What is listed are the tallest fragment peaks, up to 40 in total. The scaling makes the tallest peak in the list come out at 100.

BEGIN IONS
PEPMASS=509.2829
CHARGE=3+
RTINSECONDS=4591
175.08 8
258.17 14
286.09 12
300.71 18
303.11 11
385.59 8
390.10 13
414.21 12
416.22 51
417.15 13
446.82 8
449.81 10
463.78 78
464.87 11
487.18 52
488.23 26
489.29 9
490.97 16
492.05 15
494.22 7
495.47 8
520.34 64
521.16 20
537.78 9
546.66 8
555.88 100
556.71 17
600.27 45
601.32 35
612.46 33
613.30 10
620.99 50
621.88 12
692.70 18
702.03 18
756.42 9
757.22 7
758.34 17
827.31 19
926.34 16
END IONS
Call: D[Carbamidomethyl]LGQDLAGVIAIQR
Est. probability: 35%
Other possibilities: [Carbamidomethyl]-DLGQDLAGVIAIQR (confidence 25%); DLGQD[Carbamidomethyl]LAGVIAIQR (confidence 15%); another sequence or form (confidence 25%)
The peaks do not settle the modification site.
Observed mass: 1524.827 Da
Labelled peaks, assuming the first: 175.08 y1 | 286.09 b2 or y2-NH3 | 300.71 y5(2+) | 303.11 y2 | 385.59 b7(2+) | 414.21 y8(2+) or b8(2+) | 416.22 y3 | 417.15 y3 M+1 | 463.78 b9(2+) | 487.18 y4 | 520.34 b10(2+) | 546.66 b11-H2O(2+) | 555.88 b11(2+) | 600.27 y5 | 612.46 b12(2+) | 620.99 y12(2+) | 756.42 y7 | 827.31 b8 | 926.34 b9

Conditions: The sample was digested using trypsin. Fragmentation method: CID. Fragment masses are of low resolution, good to about 0.5 m/z.